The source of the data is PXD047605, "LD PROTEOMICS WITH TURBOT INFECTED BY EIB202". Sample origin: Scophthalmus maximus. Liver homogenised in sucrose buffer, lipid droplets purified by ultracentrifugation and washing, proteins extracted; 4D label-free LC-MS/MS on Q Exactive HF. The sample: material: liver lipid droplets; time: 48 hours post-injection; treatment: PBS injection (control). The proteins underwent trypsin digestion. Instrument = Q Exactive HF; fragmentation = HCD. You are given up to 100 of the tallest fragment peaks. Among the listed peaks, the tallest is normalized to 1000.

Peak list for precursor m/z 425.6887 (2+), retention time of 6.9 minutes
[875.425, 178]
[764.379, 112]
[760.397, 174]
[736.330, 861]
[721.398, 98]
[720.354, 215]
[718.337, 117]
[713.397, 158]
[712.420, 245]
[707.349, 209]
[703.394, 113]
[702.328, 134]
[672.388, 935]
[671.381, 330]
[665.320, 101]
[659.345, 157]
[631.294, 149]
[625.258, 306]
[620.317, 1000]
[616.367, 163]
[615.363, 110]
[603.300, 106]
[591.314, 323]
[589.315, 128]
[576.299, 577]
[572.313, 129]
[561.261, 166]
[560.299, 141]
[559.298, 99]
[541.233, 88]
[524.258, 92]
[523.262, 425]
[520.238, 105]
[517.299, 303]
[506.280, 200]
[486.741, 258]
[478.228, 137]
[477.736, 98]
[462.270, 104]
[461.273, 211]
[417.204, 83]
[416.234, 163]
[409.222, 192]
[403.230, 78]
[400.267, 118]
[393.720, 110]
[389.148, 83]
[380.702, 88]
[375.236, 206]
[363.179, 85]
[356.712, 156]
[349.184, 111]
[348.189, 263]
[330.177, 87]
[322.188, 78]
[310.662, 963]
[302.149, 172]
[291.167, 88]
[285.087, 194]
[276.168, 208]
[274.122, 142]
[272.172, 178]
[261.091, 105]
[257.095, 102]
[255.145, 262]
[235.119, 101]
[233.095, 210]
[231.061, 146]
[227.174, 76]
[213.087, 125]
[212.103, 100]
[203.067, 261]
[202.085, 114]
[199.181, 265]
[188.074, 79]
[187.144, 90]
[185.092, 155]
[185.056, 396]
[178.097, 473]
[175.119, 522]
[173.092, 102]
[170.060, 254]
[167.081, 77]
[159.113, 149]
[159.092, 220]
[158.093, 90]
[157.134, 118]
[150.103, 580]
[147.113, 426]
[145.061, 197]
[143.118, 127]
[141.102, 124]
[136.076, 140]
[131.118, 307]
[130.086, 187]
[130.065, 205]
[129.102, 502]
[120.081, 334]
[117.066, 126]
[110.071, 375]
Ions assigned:
* 175.12 = y1 +R
* 322.19 = y2 +F
* 409.22 = y3 +S
* 523.26 = y4 +N
* 620.32 = y5 +P
* 310.66 = y5++
* 231.06 = b2 +DD
* 158.09 = y1-NH3
* 302.15 = y5-NH3++
* 203.07 = a2
* 120.08 = Imm-F
Call: DDPNSFR (confidence 99%)
Modifications: none
Molecular formula: C35H51N11O14
Mass error: +1.4 ppm
Share of listed intensity explained: 19%
Bonds covered: 5 of 6
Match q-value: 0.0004
Probably co-isolated: WDPDTSGDKPR [z=3] - y2 272.17, y3 400.27, y5 572.31, y6 659.35, y7 760.40, y8 875.43